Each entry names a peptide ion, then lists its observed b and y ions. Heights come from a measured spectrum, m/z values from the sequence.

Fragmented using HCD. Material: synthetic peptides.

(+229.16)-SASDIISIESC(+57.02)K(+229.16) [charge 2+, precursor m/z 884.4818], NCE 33
peak 317.20 190 <b1+>
peak 376.28 210 <y1+>
peak 388.24 160 <b2+>
peak 475.27 120 <b3+>
peak 536.31 140 <y2+>
peak 590.30 1000 <b4+>
peak 623.34 370 <y3+>
peak 703.38 450 <b5+>
peak 752.38 300 <y4+>
peak 816.47 380 <b6+>
peak 865.47 150 <y5+>
peak 903.50 210 <b7+>
peak 952.50 510 <y6+>
peak 1016.58 80 <b8+>
peak 1065.58 260 <y7+>
peak 1145.63 140 <b9+>
peak 1178.67 290 <y8+>
peak 1232.66 30 <b10+>
peak 1293.69 70 <y9+>
peak 1380.72 70 <y10+>
peak 1392.69 30 <b11+>
peak 1451.76 60 <y11+>

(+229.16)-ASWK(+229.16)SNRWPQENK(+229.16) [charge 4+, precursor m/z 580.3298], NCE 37
peak 301.21 225 <b1+>
peak 376.28 352 <y1+>
peak 388.24 183 <b2+>
peak 422.74 338 <y5++>
peak 430.26 563 <b7+++>
peak 466.29 451 <b4++>
peak 490.32 662 <y2+>
peak 492.28 155 <b8+++>
peak 509.81 282 <b5++>
peak 515.78 56 <y6++>
peak 524.63 56 <b9+++>
peak 566.83 324 <b6++>
peak 567.32 324 <b10+++>
peak 574.32 113 <b3+>
peak 582.33 85 <y10+++>
peak 593.83 56 <y7++>
peak 610.33 225 <b11+++>
peak 619.36 676 <y3+>
peak 644.36 113 <y11+++>
peak 644.88 239 <b7++>
peak 648.35 113 <b12+++>
peak 650.85 113 <y8++>
peak 673.37 465 <y12+++>
peak 694.37 225 <y9++>
peak 737.92 56 <b8++>
peak 747.42 380 <y4+>
peak 844.47 1000 <y5+>
peak 850.48 70 <b10++>
peak 915.00 70 <b11++>
peak 972.02 99 <b12++>
peak 1030.55 197 <y6+>

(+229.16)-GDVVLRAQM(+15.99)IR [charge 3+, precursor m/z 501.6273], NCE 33
peak 175.12 878 <y1+>
peak 287.19 24 <b1+>
peak 288.20 146 <y2+>
peak 317.67 24 <y5++>
peak 402.22 1000 <b2+>
peak 435.27 342 <b6++>
peak 470.79 49 <b7++>
peak 501.29 878 <b3+>
peak 534.82 244 <b8++>
peak 551.33 342 <y9++>
peak 563.30 49 <y4+>
peak 600.36 293 <b4+>
peak 608.34 219 <b9++>
peak 608.85 122 <y10++>
peak 634.33 73 <y5+>
peak 664.88 98 <b10++>
peak 713.44 49 <b5+>

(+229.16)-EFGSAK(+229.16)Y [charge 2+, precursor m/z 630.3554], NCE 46
peak 182.08 70 <y1+>
peak 359.21 1000 <b1+>
peak 506.28 340 <b2+>
peak 539.34 300 <y2+>
peak 563.30 410 <b3+>
peak 610.38 140 <y3+>
peak 650.33 510 <b4+>
peak 697.41 80 <y4+>
peak 721.37 170 <b5+>
peak 754.43 140 <y5+>
peak 901.50 120 <y6+>

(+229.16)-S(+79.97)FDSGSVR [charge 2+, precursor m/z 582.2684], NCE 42
peak 175.12 840 <y1+>
peak 274.19 90 <y2+>
peak 361.22 30 <y3+>
peak 397.17 80 <b1+>
peak 418.24 80 <y4+>
peak 505.27 1000 <y5+>
peak 620.30 110 <y6+>
peak 659.26 60 <b3+>
peak 767.37 70 <y7+>
peak 803.32 20 <b5+>

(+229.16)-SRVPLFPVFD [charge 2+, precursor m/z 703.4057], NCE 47
peak 134.04 39 <y1+>
peak 281.11 471 <y2+>
peak 317.20 157 <b1+>
peak 391.76 726 <b5++>
peak 465.29 686 <b6++>
peak 473.30 1000 <b2+>
peak 477.23 98 <y4+>
peak 513.82 608 <b7++>
peak 572.37 216 <b3+>
peak 669.42 177 <b4+>
peak 782.51 549 <b5+>
peak 929.58 353 <b6+>

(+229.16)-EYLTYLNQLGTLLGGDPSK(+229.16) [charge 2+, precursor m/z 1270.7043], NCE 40
peak 359.21 230 <b1+>
peak 376.28 180 <y1+>
peak 463.31 60 <y2+>
peak 522.28 270 <b2+>
peak 560.36 1000 <y3+>
peak 635.36 220 <b3+>
peak 675.39 30 <y4+>
peak 732.41 30 <y5+>
peak 736.41 310 <b4+>
peak 789.43 120 <y6+>
peak 899.47 200 <b5+>
peak 902.51 80 <y7+>
peak 1012.56 150 <b6+>
peak 1015.60 40 <y8+>
peak 1116.65 10 <y9+>
peak 1126.60 100 <b7+>
peak 1173.67 80 <y10+>
peak 1254.66 90 <b8+>
peak 1286.75 20 <y11+>
peak 1367.74 30 <b9+>
peak 1424.76 20 <b10+>
peak 1525.81 10 <b11+>
peak 1528.85 10 <y13+>

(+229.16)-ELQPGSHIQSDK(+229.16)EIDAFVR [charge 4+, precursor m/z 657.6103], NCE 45
peak 175.12 430 <y1+>
peak 274.19 40 <y2+>
peak 359.21 600 <b1+>
peak 421.26 40 <y3+>
peak 472.30 610 <b2+>
peak 489.76 40 <b7++>
peak 492.29 620 <y4+>
peak 546.31 20 <b8++>
peak 600.36 1000 <b3+>
peak 603.86 100 <y8++>
peak 607.32 70 <y5+>
peak 636.68 10 <b13+++>
peak 661.37 40 <y9++>
peak 697.41 40 <b4+>
peak 704.89 50 <y10++>
peak 711.36 10 <b11++>
peak 720.40 70 <y6+>
peak 754.43 210 <b5+>
peak 768.91 60 <y11++>
peak 825.46 80 <y12++>
peak 841.46 250 <b6+>
peak 849.45 40 <y7+>
peak 978.52 20 <b7+>
peak 1206.70 20 <y8+>
peak 1408.76 10 <y10+>

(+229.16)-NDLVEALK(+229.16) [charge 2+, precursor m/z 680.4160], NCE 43
peak 344.21 170 <b1+>
peak 376.28 180 <y1+>
peak 459.24 1000 <b2+>
peak 489.36 70 <y2+>
peak 560.40 70 <y3+>
peak 572.32 310 <b3+>
peak 671.39 130 <b4+>
peak 689.44 50 <y4+>
peak 788.51 20 <y5+>
peak 800.44 140 <b5+>
peak 871.47 40 <b6+>
peak 901.59 10 <y6+>

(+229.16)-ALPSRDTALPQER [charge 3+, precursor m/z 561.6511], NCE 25
peak 175.12 570 <y1+>
peak 265.14 50 <y4++>
peak 301.21 50 <b1+>
peak 377.74 230 <b5++>
peak 414.29 180 <b2+>
peak 435.26 430 <b6++>
peak 485.78 80 <b7++>
peak 521.30 70 <b8++>
peak 529.27 410 <y4+>
peak 577.84 710 <b9++>
peak 626.37 40 <b10++>
peak 635.33 160 <y11++>
peak 642.36 120 <y5+>
peak 690.40 290 <b11++>
peak 691.87 70 <y12++>
peak 713.39 100 <y6+>
peak 754.92 1000 <b12++>
peak 814.44 230 <y7+>
peak 929.47 160 <y8+>

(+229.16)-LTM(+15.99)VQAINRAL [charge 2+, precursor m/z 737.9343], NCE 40
peak 132.10 50 <y1+>
peak 203.14 60 <y2+>
peak 343.25 1000 <b1+>
peak 359.24 160 <y3+>
peak 444.30 590 <b2+>
peak 473.28 160 <y4+>
peak 586.37 90 <y5+>
peak 591.34 250 <b3+>
peak 636.87 20 <b9++>
peak 657.40 210 <y6+>
peak 672.39 50 <b10++>
peak 690.41 140 <b4+>
peak 785.46 220 <y7+>
peak 818.46 120 <b5+>
peak 884.53 270 <y8+>
peak 889.50 130 <b6+>

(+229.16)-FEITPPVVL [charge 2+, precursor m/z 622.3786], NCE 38
peak 132.10 40 <y1+>
peak 231.17 210 <y2+>
peak 377.24 60 <b1+>
peak 427.29 20 <y4+>
peak 506.28 260 <b2+>
peak 524.34 110 <y5+>
peak 619.37 300 <b3+>
peak 720.41 1000 <b4+>
peak 817.47 20 <b5+>
peak 914.52 20 <b6+>
peak 1013.59 170 <b7+>

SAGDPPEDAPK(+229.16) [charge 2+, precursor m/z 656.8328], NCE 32
peak 159.08 40 <b2+>
peak 216.10 20 <b3+>
peak 331.12 30 <b4+>
peak 376.28 20 <y1+>
peak 428.18 30 <b5+>
peak 443.25 80 <y6++>
peak 473.33 130 <y2+>
peak 491.77 1000 <y7++>
peak 544.37 60 <y3+>
peak 659.39 40 <y4+>
peak 788.44 20 <y5+>
peak 840.34 30 <b9+>
peak 885.49 120 <y6+>
peak 982.54 80 <y7+>